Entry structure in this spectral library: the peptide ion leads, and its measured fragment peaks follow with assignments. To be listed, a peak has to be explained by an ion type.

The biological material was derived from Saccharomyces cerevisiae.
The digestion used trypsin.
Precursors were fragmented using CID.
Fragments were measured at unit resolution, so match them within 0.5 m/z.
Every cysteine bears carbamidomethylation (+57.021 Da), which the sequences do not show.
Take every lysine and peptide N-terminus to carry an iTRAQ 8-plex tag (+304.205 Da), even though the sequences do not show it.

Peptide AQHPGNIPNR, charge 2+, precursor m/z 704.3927
369.05	20	y(3)-NH3
376.23	29	b(1)
386.06	19	y(3)
476.17	8	a(2)
504.27	27	b(2)
511.84	12	b(7)++
613.32	17	y(5) or a(3)
641.25	68	b(3)
695.47	18	precursor-H2O++
750.19	4	y(7)-NH3
767.28	100	y(7)
768.17	10	y(7) isotope
904.31	46	y(8)
905.32	6	y(8) isotope
909.36	12	b(6)
910.17	4	b(6) isotope
1015.39	8	y(9)-NH3
1022.37	26	b(7)
1023.26	6	b(7) isotope
1032.53	17	y(9)
1033.35	5	y(9) isotope
1233.63	17	b(9)
How sure: 99%

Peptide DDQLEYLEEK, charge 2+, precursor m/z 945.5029
420.13	26	b(1)
451.27	44	y(1)
535.22	100	b(2)
536.36	8	b(2) isotope
562.24	11	y(2)-H2O
580.20	47	y(2)
663.18	34	b(3)
691.38	8	y(3)-H2O
709.36	48	y(3)
710.46	11	y(3) isotope
776.51	39	b(4)
822.38	59	y(4)
823.38	15	y(4) isotope
905.41	78	b(5)
906.36	21	b(5) isotope
936.63	20	precursor-H2O++
985.46	56	y(5)
986.56	40	y(5) isotope
1068.41	63	b(6)
1069.46	26	b(6) isotope
1096.52	10	y(6)-H2O
1114.53	37	y(6)
1115.66	14	y(6) isotope
1181.60	54	b(7)
1182.53	29	b(7) isotope
1227.65	18	y(7)
1228.55	11	y(7) isotope
1310.58	49	b(8)
1311.49	37	b(8) isotope
1337.65	17	y(8)-H2O
1355.67	72	y(8)
1356.73	41	y(8) isotope
1439.65	43	b(9)
1440.72	35	b(9) isotope
1470.70	39	y(9)
1471.68	25	y(9) isotope
How sure: 99%

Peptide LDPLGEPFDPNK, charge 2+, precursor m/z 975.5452
418.17	7	b(1)
533.24	59	b(2)
534.27	12	b(2) isotope
645.33	3	y(3)-NH3
661.27	8	y(9)++
662.31	100	y(3)
663.34	17	y(3) isotope
743.38	7	b(4)
800.29	6	b(5)
929.43	36	b(6)
930.56	13	b(6) isotope
1021.52	38	y(6)
1022.42	17	y(6) isotope
1173.48	5	b(8)
1207.54	9	y(8)
1208.56	7	y(8) isotope
1288.65	75	b(9)
1289.66	50	b(9) isotope
1417.76	58	y(10)
1418.74	34	y(10) isotope
1499.67	5	b(11)
1532.73	5	y(11)
1533.66	2	y(11) isotope
How sure: 99%